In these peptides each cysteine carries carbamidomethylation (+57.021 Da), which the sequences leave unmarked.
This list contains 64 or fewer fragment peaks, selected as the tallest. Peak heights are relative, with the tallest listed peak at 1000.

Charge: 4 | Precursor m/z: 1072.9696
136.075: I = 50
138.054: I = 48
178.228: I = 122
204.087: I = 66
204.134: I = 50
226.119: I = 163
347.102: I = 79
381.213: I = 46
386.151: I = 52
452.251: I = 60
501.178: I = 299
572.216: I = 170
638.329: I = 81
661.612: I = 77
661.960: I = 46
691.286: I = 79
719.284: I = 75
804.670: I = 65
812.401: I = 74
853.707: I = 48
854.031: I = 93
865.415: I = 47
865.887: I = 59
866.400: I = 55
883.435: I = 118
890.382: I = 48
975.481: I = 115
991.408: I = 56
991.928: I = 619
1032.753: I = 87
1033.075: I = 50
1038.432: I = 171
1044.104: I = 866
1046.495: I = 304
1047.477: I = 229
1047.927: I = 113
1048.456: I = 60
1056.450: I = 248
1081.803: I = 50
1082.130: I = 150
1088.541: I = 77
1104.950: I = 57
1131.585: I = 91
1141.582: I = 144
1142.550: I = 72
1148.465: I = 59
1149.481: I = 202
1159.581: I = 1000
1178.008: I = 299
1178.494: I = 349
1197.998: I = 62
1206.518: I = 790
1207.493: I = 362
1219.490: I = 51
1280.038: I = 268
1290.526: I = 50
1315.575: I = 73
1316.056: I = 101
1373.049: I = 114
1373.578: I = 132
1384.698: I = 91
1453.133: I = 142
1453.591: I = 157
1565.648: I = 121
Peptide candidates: {"APSPVWSSAYLPQCDAFGGWEPVQCHAATGHCWCVDGK": "high, 90%"}
Monoisotopic mass: 4287.8448 Da | Share of listed intensity explained: 72% | Backbone bonds with an ion: 18 of 37 | Stretches of unproven order: A1-V5, P12-Q13, P22-A27, T29-D36, G37-K38
Fragment ions:
* 1159.58 = b(11)
* 1044.10 = y(27)+++
* 1206.52 = y(21)++
* 991.93 = y(17)++
* 1046.50 = b(10)
* 501.18 = int(PQCD)
* 1178.01 = y(20)++
* 1280.04 = y(22)++
* 1056.45 = y(18)++
* 1149.48 = y(19)++
* 572.22 = int(PQCDA)
* 226.12 = int(PQ)
* 1082.13 = y(28)+++ isotope
* 1141.58 = b(11)-H2O
* 1565.65 = y(27)++
* 883.44 = b(9)
* 1373.05 = y(24)++
* 1047.93 = y(18)-NH3++
* 1384.70 = b(13)
* 1131.59 = a(11)
* 638.33 = b(6)
* 347.10 = int(CDA)
* 661.61 = y(17)+++
* 719.28 = int(PQCDAF)
* 812.40 = b(8)
* 1315.58 = y(23)++
* 804.67 = y(21)+++
* 1198.00 = y(21)-NH3++
* 452.25 = b(5)
* 386.15 = int(PQC)
* 1219.49 = y(10)
* 1081.80 = y(28)+++
* 204.13 = y(2)
* 1290.53 = y(11)
* 136.08 = Y immonium
* 853.71 = y(22)+++
* 865.42 = b(9)-H2O
* 381.21 = int(PSPV)

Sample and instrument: For digestion, trypsin was used. The mass spectrometer used was Orbitrap Fusion Lumos, with HCD as the fragmentation method.